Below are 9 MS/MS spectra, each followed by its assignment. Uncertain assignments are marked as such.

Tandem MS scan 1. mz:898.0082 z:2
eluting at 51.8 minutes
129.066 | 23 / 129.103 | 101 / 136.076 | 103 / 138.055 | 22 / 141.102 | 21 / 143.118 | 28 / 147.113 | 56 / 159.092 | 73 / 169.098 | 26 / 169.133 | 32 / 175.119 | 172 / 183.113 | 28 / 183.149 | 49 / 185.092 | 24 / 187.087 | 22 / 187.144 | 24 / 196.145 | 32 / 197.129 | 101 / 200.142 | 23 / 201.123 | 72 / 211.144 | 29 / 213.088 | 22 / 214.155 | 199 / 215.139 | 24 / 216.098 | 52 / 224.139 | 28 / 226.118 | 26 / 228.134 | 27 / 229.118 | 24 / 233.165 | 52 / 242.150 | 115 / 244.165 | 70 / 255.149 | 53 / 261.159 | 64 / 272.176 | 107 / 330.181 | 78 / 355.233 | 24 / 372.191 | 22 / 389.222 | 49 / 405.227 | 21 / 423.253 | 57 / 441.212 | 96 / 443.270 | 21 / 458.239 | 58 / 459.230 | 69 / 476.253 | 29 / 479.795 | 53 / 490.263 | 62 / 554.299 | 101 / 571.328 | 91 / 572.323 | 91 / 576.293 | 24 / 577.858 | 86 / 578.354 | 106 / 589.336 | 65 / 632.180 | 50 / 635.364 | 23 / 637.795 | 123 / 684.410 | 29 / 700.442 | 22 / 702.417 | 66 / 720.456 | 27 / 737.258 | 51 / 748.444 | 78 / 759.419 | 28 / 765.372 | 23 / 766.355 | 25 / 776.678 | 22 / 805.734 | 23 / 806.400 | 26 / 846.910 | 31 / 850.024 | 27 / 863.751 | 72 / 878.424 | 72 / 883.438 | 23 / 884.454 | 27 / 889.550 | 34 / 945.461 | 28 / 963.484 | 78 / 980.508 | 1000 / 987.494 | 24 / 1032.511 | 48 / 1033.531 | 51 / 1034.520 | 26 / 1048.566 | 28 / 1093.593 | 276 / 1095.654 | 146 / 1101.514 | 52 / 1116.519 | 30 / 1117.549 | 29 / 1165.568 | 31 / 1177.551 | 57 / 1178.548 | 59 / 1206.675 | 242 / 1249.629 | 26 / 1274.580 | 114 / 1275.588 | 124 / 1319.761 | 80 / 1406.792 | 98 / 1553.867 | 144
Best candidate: QIFSLIIPGHINC(pam)IR - 70%
Peak identities:
175.119  y1
576.293  y4
980.508  y8
1093.593  y9
1206.675  y10
1319.761  y11
1406.792  y12
1553.867  y13
242.150  b2
389.222  b3
476.253  b4
589.336  b5
702.417  b6
963.484  y8-NH3
224.139  b2-H2O
372.191  b3-NH3
458.239  b4-H2O
459.230  b4-NH3
571.328  b5-H2O
684.410  b6-H2O
214.155  a2
183.113  internal SL-H2O
183.149  internal IP-CO
201.123  internal SL
211.144  internal IP
228.134  internal IN
233.165  internal IF-CO
261.159  internal IF
405.227  internal IPGH

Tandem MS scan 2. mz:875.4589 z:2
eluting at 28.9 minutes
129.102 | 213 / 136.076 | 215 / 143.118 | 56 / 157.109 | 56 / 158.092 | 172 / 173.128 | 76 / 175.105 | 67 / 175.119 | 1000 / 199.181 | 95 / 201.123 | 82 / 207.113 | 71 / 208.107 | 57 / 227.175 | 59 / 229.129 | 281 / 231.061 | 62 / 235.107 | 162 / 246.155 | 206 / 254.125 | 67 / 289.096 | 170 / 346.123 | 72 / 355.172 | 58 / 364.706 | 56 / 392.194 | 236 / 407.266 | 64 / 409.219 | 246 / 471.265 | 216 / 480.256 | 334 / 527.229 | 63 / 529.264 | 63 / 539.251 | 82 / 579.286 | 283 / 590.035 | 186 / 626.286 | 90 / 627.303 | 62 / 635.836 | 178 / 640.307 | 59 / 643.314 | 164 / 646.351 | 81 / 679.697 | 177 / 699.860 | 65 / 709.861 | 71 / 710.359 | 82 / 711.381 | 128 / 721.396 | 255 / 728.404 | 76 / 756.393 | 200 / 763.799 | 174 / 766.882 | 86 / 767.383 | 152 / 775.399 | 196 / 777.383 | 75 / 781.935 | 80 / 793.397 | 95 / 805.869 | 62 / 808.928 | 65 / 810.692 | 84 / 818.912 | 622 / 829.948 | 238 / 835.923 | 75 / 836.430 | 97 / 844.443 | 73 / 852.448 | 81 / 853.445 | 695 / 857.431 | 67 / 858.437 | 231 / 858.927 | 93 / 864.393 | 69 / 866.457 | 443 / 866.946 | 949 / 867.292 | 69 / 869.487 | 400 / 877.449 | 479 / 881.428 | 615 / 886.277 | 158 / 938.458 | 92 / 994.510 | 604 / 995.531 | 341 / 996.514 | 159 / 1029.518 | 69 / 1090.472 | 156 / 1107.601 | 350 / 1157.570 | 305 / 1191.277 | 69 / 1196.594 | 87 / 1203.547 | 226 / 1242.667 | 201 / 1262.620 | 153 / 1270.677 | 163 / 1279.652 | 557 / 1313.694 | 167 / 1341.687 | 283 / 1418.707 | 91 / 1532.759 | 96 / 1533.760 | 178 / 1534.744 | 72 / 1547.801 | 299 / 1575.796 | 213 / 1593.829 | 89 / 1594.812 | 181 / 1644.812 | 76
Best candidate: VTNRD(cam)IIC(cam)QIAYAR - 90%
Calculated monoisotopic mass: 1748.8992 Da
Explained intensity: 61%
Bonds covered: 11 of 13
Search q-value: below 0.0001
Peak identities:
175.119  y1
246.155  y2
409.219  y3
480.256  y4
721.396  y6
881.428  y7
994.510  y8
1107.601  y9
1279.652  y10
775.399  y12++
201.123  b2
471.265  b4
643.314  b5
756.393  b6
869.487  b7
1029.518  b8
1157.570  b9
579.286  b9++
635.836  b10++
1341.687  b11
1575.796  b13
157.109  y1-H2O
158.092  y1-NH3
229.129  y2-NH3
392.194  y3-NH3
864.393  y7-NH3
1262.620  y10-NH3
1418.707  y11-NH3
709.861  y11-NH3++
1532.759  y12-NH3
766.882  y12-NH3++
626.286  b5-NH3
852.448  b7-NH3
173.128  a2
728.404  a6
1313.694  a11
1547.801  a13
866.457  p-H2O++
866.946  p-NH3++
199.181  internal II-CO
207.113  internal AY-CO
227.175  internal II
235.107  internal AY
289.096  internal C(cam)Q
136.076  immonium Y
710.359  y11-NH3++ M+1
767.383  y12-NH3++ M+1
1533.760  y12-NH3 M+1

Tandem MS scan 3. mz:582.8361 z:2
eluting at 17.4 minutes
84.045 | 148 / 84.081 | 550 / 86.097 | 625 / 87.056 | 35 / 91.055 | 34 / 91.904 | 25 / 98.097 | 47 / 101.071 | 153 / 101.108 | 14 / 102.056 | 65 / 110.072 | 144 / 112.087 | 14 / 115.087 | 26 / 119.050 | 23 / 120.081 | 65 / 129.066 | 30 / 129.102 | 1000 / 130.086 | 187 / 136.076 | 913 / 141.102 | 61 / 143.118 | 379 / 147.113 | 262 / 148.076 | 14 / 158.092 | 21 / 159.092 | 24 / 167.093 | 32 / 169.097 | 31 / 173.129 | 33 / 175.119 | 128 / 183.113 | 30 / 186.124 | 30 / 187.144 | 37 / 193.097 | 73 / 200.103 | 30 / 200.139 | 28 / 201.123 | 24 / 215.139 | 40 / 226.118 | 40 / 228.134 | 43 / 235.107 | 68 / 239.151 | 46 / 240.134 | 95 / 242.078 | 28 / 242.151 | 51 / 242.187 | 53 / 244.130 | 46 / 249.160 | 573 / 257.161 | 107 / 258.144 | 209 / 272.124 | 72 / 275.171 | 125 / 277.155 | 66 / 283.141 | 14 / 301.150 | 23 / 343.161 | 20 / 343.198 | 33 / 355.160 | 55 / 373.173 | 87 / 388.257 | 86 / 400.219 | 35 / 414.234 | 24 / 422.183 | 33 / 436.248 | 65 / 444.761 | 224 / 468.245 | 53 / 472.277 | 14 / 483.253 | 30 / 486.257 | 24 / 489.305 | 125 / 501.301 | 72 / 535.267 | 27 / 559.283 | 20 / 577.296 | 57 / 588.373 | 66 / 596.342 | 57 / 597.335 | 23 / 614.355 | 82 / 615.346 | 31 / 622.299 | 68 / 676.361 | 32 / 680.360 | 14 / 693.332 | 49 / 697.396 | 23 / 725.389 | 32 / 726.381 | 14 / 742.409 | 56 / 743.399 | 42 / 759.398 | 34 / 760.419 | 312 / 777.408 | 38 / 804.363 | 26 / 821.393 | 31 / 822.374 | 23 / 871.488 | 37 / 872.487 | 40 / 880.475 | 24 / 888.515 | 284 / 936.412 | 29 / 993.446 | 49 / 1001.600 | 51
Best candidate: YLKD(cam)VTLQK - 75%
Peak identities:
147.113  y1
275.171  y2
388.257  y3
489.305  y4
588.373  y5
760.419  y6
888.515  y7
444.761  y7++
1001.600  y8
501.301  y8++
277.155  b2
577.296  b4
676.361  b5
777.408  b6
129.102  y1-H2O
130.086  y1-NH3
257.161  y2-H2O
258.144  y2-NH3
472.277  y4-NH3
742.409  y6-H2O
743.399  y6-NH3
871.488  y7-NH3
436.248  y7-NH3++
559.283  b4-H2O
759.398  b6-H2O
872.487  b7-H2O
249.160  a2
173.129  internal VT-CO
183.113  internal VT-H2O
187.144  internal TL-CO
201.123  internal VT
215.139  internal TL
242.151  internal LQ
242.187  internal LK
244.130  internal D(cam)V-CO
272.124  internal D(cam)V
301.150  internal KD(cam)
343.198  internal TLQ
355.160  internal D(cam)VT-H2O
373.173  internal D(cam)VT
400.219  internal KD(cam)V
414.234  internal LKD(cam)
486.257  internal D(cam)VTL
84.045  immonium Q-NH3
84.081  immonium K-NH3
86.097  immonium L/I
101.071  immonium Q
101.108  immonium K
136.076  immonium Y

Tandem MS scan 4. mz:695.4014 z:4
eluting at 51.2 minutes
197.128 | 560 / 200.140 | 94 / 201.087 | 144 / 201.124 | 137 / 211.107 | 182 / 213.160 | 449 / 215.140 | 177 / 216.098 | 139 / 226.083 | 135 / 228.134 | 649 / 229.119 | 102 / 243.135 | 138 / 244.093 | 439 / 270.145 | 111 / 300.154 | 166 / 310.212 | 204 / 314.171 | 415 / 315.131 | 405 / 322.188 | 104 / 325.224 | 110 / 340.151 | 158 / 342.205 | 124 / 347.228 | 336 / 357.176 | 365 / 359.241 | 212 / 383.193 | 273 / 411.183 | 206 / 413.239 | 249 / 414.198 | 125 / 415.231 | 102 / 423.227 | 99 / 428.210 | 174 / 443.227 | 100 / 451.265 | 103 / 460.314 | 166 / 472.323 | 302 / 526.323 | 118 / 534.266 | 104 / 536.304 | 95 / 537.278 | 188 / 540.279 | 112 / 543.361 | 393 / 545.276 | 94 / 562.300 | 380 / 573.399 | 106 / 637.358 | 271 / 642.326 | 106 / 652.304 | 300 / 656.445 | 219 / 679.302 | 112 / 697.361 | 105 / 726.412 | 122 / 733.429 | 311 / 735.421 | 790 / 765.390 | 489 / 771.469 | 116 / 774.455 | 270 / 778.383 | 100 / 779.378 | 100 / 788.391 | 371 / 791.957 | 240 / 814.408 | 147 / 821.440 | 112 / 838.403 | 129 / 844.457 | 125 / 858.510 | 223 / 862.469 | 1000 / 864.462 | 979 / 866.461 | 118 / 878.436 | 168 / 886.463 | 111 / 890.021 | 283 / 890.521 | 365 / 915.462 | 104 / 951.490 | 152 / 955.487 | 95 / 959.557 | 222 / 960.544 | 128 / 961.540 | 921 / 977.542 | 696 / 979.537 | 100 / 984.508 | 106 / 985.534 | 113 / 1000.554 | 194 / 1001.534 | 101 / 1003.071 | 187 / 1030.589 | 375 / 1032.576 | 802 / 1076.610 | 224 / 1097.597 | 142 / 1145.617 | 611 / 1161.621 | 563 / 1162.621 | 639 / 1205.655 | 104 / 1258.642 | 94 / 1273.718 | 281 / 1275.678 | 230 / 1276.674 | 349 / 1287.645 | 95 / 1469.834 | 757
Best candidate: IVFTK(cam)QPEPVIPVKDATSDLAIIAR - 65%
Peak identities:
359.241  y3
472.323  y4
543.361  y5
656.445  y6
771.469  y7
858.510  y8
959.557  y9
1030.589  y10
1145.617  y11
1273.718  y12
637.358  y12++
1469.834  y14
735.421  y14++
791.957  y15++
890.021  y17++
1003.071  y19++
213.160  b2
774.455  b6
1000.554  b8
1097.597  b9
726.412  y14-H2O++
300.154  internal DLA
310.212  internal PVI
325.224  internal PVK
413.239  internal DLAI
415.231  internal TK(cam)Q
423.227  internal PEPV
536.304  internal PEPVI
540.279  internal K(cam)QPE
562.300  internal FTK(cam)Q
890.521  y17++ M+1

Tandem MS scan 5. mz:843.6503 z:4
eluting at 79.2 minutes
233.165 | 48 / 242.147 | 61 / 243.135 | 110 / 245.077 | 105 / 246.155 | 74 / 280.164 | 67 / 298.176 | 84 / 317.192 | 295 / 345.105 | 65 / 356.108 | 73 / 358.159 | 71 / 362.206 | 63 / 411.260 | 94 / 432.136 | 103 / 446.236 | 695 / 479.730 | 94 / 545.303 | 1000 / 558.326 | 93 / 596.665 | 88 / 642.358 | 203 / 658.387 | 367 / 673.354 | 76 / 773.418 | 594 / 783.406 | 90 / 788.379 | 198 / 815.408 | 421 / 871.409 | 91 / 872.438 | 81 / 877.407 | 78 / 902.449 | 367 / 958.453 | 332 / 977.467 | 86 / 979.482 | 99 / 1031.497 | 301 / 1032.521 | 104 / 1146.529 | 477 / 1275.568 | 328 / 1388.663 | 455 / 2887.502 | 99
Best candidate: VIPISLFDDTSYTSNDDVLEDEEDIVEAAR at M+1 - 85%
Calculated monoisotopic mass: 3369.5624 Da
Explained intensity: 72%
Bonds covered: 11 of 29
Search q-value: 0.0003
Peak identities:
246.155  y2
317.192  y3
446.236  y4
545.303  y5
658.387  y6
773.418  y7
902.449  y8
1031.497  y9
1146.529  y10
1275.568  y11
1388.663  y12
243.135  internal LE
245.077  internal ED
280.164  internal PIS-H2O
298.176  internal PIS
345.105  internal NDD
358.159  internal LED
411.260  internal IPIS
432.136  internal SNDD
558.326  internal PISLF
673.354  internal PISLFD

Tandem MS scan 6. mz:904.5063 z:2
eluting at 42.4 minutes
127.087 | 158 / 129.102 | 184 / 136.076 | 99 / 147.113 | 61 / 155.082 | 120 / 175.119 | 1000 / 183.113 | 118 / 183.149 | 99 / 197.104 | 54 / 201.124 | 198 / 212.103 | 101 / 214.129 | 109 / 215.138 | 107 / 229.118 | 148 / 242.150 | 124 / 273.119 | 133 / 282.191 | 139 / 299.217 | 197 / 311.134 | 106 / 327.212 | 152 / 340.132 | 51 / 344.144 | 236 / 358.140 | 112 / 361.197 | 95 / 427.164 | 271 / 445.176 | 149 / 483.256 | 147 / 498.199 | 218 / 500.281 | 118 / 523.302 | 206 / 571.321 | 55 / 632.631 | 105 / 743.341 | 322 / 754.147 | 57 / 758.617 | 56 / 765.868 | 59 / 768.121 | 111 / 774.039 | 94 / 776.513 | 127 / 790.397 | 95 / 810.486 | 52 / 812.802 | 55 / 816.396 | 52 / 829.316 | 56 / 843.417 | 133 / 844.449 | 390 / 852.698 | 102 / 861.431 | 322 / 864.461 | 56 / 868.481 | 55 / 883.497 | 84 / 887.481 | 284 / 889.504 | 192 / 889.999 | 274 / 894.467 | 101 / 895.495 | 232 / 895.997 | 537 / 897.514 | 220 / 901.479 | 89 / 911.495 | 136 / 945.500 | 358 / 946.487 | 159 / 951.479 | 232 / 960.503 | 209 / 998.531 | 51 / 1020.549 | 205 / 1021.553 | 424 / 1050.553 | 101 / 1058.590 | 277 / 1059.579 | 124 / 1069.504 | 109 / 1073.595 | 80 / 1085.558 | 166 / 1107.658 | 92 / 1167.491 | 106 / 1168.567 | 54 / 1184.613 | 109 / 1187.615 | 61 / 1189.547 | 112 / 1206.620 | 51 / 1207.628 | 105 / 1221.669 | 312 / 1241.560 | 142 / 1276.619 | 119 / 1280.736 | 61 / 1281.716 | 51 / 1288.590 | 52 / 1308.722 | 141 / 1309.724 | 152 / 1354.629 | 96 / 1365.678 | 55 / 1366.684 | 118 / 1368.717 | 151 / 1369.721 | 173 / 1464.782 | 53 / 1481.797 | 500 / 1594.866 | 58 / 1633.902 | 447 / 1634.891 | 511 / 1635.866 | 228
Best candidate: (cam)-RIPSIVSSPLNSPLDR - 90%
Calculated monoisotopic mass: 1806.9952 Da
Explained intensity: 31%
Bonds covered: 9 of 15
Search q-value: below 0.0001
Peak identities:
175.119  y1
500.281  y4
911.495  y8
998.531  y9
1085.558  y10
1184.613  y11
1481.797  y14
1594.866  y15
214.129  b1
327.212  b2
810.486  b7
897.514  b8
1107.658  b10
1308.722  b12
1633.902  b15
273.119  y2-NH3
483.256  y4-NH3
894.467  y8-NH3
1464.782  y14-NH3
299.217  a2
1280.736  a12
895.495  p-H2O++
895.997  p-NH3++
1309.724  b12 M+1

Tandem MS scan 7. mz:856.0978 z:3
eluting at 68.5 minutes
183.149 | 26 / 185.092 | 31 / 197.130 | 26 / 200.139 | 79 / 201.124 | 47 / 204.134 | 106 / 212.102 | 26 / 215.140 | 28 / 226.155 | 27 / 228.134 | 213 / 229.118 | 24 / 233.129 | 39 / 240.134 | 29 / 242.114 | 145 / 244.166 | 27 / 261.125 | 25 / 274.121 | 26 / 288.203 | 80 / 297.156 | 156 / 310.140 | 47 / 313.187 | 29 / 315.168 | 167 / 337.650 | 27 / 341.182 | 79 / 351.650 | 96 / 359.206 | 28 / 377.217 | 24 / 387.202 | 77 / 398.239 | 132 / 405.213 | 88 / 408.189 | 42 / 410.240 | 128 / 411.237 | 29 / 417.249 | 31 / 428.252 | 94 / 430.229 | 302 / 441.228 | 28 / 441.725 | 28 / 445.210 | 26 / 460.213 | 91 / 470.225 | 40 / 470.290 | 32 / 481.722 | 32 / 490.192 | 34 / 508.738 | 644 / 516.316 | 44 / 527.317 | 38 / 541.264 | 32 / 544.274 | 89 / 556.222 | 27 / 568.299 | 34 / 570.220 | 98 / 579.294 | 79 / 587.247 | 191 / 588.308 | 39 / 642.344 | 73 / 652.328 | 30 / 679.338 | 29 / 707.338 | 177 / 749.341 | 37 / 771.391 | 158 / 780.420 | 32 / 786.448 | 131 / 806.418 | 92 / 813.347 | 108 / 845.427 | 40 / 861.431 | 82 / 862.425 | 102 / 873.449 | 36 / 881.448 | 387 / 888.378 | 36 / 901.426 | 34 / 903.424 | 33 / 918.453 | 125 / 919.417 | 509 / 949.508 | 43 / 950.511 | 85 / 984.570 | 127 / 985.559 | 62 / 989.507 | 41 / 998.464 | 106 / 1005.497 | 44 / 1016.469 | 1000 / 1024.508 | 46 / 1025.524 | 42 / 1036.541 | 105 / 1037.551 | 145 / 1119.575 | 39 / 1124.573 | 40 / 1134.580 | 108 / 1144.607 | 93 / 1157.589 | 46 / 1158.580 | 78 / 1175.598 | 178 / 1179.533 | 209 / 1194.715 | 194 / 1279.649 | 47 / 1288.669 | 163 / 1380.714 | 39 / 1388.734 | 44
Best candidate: (cam)-LGSLVDEFKELVYPPDYNPEGK - 75%
Peak identities:
204.134  y2
430.229  y4
544.274  y5
707.338  y6
919.417  y8
460.213  y8++
1016.469  y9
508.738  y9++
1179.533  y10
228.134  b2
315.168  b3
428.252  b4
527.317  b5
642.344  b6
771.391  b7
918.453  b8
1175.598  b10
588.308  b10++
1288.669  b11
998.464  y9-H2O
297.156  b3-H2O
410.240  b4-H2O
1157.589  b10-H2O
1158.580  b10-NH3
579.294  b10-H2O++
200.139  a2
201.124  internal SL
212.102  internal NP
233.129  internal YP-CO
261.125  internal YP
310.140  internal PPD
387.202  internal EFK-H2O
405.213  internal EFK
490.192  internal PDYN
587.247  internal PPDYN

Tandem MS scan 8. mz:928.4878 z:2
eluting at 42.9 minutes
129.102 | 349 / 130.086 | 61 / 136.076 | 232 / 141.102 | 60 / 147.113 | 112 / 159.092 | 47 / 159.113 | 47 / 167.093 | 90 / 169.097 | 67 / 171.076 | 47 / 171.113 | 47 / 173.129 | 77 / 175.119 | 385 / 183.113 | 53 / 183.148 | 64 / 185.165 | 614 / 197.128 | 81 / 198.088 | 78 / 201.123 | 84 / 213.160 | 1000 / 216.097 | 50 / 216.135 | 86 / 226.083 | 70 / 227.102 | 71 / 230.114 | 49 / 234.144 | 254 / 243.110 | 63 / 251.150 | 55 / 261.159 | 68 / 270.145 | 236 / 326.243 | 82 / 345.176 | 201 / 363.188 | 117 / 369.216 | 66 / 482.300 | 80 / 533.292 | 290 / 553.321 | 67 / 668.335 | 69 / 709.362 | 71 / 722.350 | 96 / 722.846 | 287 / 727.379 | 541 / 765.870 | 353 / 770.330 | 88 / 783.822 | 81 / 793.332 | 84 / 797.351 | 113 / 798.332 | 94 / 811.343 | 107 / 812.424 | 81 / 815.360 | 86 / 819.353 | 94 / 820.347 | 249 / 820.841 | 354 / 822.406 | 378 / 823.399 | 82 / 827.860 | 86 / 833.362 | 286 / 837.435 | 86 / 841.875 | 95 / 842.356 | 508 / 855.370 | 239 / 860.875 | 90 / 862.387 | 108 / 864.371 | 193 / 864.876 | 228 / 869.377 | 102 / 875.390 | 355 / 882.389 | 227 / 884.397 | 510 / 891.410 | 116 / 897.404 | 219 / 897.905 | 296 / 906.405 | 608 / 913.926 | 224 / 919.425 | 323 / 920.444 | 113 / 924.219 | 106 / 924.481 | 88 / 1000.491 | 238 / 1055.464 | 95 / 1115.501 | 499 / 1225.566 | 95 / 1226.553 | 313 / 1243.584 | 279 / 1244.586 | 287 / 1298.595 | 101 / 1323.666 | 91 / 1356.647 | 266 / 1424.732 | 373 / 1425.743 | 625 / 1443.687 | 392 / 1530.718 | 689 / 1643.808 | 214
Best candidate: VLISSLQDC(cam)LH(cam)GIESK - 75%
Peak identities:
147.113  y1
234.144  y2
363.188  y3
533.292  y5
727.379  y6
1000.491  y8
1115.501  y9
1243.584  y10
1356.647  y11
1443.687  y12
722.350  y12++
1530.718  y13
765.870  y13++
1643.808  y14
822.406  y14++
213.160  b2
326.243  b3
1323.666  b11
129.102  y1-H2O
130.086  y1-NH3
216.135  y2-H2O
345.176  y3-H2O
709.362  y6-H2O
1225.566  y10-H2O
1226.553  y10-NH3
482.300  b5-H2O
185.165  a2
1244.586  y10 M+1

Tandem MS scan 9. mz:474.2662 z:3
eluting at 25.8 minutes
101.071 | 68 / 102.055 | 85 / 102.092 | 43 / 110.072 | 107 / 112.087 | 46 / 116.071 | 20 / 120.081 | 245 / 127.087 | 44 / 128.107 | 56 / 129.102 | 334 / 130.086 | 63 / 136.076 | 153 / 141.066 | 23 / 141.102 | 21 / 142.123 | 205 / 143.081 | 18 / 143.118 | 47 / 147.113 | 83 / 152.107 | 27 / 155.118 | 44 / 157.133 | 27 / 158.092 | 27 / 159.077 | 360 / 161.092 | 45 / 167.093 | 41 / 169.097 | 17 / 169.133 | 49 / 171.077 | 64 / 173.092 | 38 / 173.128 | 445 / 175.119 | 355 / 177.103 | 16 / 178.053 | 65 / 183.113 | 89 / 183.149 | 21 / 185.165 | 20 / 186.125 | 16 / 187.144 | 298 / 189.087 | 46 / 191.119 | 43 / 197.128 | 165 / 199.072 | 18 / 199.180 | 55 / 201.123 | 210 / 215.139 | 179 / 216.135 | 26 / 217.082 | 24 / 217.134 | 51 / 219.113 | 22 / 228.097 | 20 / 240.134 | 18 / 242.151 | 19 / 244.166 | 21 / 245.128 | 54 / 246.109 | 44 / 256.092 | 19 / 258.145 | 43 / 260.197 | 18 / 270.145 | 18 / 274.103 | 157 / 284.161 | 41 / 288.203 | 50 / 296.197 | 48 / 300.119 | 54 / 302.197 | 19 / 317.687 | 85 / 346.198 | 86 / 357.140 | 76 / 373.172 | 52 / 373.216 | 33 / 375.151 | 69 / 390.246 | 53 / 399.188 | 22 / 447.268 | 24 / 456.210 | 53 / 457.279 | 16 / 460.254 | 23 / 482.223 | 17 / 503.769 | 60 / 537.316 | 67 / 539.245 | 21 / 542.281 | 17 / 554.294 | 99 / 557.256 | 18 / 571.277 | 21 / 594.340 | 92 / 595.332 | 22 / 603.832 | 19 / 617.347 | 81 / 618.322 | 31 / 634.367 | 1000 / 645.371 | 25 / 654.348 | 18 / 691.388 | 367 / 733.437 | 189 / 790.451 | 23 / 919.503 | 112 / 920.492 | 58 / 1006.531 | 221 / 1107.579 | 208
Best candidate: ITVTSE(cam)VPFSKR - 75%
Peak identities:
175.119  y1
390.246  y3
537.316  y4
634.367  y5
317.687  y5++
733.437  y6
919.503  y7
460.254  y7++
1006.531  y8
503.769  y8++
1107.579  y9
554.294  y9++
603.832  y10++
654.348  y11++
215.139  b2
158.092  y1-NH3
373.216  y3-NH3
617.347  y5-NH3
197.128  b2-H2O
296.197  b3-H2O
187.144  a2
161.092  internal TS-CO
171.077  internal TS-H2O
173.128  internal TV-CO
183.113  internal TV-H2O
189.087  internal TS
201.123  internal TV
216.135  internal SK
217.134  internal PF-CO
245.128  internal PF
246.109  internal SE(cam)-CO
256.092  internal SE(cam)-H2O
274.103  internal SE(cam)
357.140  internal TSE(cam)-H2O
373.172  internal SE(cam)V
375.151  internal TSE(cam)
112.087  immonium R-NH3
120.081  immonium F

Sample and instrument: Origin (species): Homo sapiens. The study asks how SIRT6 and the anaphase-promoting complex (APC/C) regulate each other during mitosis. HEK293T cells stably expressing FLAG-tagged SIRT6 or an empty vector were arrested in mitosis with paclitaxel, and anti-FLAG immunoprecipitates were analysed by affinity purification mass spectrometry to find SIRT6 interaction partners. Sample details: strain: HEK293T; material: cells; treatment: paclitaxel (mitotic arrest); time: mitosis; medium: DMEM with 10% fetal bovine serum; extract: anti-FLAG immunoprecipitation, in-gel digest. Digested with trypsin. Instrument used: Q Exactive HF. Fragmentation used: HCD.